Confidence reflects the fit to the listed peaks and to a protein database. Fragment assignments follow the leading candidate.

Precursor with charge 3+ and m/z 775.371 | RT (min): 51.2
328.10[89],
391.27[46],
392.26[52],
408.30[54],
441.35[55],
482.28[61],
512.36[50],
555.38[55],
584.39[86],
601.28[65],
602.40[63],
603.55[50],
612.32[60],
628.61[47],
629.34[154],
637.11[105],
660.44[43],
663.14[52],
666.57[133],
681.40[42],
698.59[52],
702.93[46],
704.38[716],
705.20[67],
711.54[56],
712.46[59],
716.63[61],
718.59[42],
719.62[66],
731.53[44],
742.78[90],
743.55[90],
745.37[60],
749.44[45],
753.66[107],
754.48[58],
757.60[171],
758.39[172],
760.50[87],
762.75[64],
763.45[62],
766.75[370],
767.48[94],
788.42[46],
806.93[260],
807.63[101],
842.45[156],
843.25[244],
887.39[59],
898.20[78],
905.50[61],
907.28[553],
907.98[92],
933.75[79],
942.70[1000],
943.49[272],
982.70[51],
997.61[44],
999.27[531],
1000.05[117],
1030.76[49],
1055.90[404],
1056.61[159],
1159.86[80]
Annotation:
  788.42 y6
  887.39 y7 +V
  742.78 y11++
  806.93 y13++ +AG
  842.45 y14++ +A
  907.28 y15++ +E
  942.70 y16++ +A
  999.27 y17++ +L
  666.57 y17+++
  1055.90 y18++ +L
  704.38 y18+++
  328.10 b3 +DVL
  441.35 b4 +L
  512.36 b5 +A
  712.46 b7 +EA
Sequence: DVLLAEAAGC(+57.02)HYHVC(+57.02)H(+57.02)VSTK
Confidence: uncertain, 60%
Next best: DVLLAEAAGC(+57.02)HYHVC(+57.02)HVSTK(+57.02) [outside chance, 5%]
Same sequence; the site is what is uncertain.
Observed mass: 2323.091 Da

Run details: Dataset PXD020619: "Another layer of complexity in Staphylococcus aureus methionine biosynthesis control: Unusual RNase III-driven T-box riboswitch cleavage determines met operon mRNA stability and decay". The sample material stems from Staphylococcus aureus subsp. aureus str. Newman. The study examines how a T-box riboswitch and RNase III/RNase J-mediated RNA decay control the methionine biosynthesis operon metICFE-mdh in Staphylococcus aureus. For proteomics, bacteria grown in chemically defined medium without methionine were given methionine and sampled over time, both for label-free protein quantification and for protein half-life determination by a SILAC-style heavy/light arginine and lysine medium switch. Recorded for this sample: strain: Newman; material: cells; medium: chemically defined medium without methionine; treatment: methionine addition after methionine deprivation; dose: 10 mM methionine; time: 240 min after methionine addition; method: Orbitrap Elite, label-free. The protease here was trypsin. How were the ions fragmented? By CID. Fragment tolerance: 0.5 m/z.